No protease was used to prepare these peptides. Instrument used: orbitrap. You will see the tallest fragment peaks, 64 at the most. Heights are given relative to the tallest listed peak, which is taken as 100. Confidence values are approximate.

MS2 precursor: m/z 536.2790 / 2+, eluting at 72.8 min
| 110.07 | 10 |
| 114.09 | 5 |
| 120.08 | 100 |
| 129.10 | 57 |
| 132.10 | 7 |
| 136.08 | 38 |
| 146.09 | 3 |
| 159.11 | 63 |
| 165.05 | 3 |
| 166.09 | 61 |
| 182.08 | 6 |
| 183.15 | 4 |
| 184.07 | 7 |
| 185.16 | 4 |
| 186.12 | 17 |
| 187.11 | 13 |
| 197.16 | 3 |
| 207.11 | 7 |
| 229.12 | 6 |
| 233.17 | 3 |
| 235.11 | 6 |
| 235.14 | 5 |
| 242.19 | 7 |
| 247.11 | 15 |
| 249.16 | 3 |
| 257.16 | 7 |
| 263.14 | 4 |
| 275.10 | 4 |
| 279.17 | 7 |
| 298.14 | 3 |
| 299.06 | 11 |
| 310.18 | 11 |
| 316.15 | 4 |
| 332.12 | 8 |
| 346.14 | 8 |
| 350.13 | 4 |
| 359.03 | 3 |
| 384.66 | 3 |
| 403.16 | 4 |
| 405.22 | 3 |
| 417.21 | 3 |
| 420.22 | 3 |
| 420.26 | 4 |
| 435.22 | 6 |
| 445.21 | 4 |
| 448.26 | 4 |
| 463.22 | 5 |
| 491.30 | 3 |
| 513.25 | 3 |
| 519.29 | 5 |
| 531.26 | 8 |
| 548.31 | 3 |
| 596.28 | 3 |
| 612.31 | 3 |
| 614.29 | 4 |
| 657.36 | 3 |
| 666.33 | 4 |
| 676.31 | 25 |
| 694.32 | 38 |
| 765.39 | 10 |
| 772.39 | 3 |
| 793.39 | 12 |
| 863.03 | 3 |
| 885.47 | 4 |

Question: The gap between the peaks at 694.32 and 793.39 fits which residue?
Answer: The gap equals 99.07 and corresponds to valine (V), which has a residue mass of 99.07.

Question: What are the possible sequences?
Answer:
* (-17.03)-QYAGKYVLF | 0.99

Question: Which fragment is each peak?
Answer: 166.09 -> y1 | 279.17 -> y2 | 275.10 -> b2 | 346.14 -> b3 | 403.16 -> b4 | 531.26 -> b5 | 694.32 -> b6 | 793.39 -> b7 | 513.25 -> b5-H2O | 676.31 -> b6-H2O | 247.11 -> a2 | 666.33 -> a6 | 765.39 -> a7 | 186.12 -> internal GK | 207.11 -> internal YA-CO | 235.11 -> internal YA | 235.14 -> internal YV-CO | 257.16 -> internal AGK | 263.14 -> internal YV | 420.22 -> internal YAGK | 448.26 -> internal GKYV | 120.08 -> immonium F | 136.08 -> immonium Y

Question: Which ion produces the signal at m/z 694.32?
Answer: m/z 694.32: b6, the first 6 residues (QYAGKY), charge 1+.

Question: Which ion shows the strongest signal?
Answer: The identity of the m/z 120.08 peak is immonium F: the immonium ion of phenylalanine.

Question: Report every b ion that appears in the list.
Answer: b2, b3, b4, b5, b6 and b7.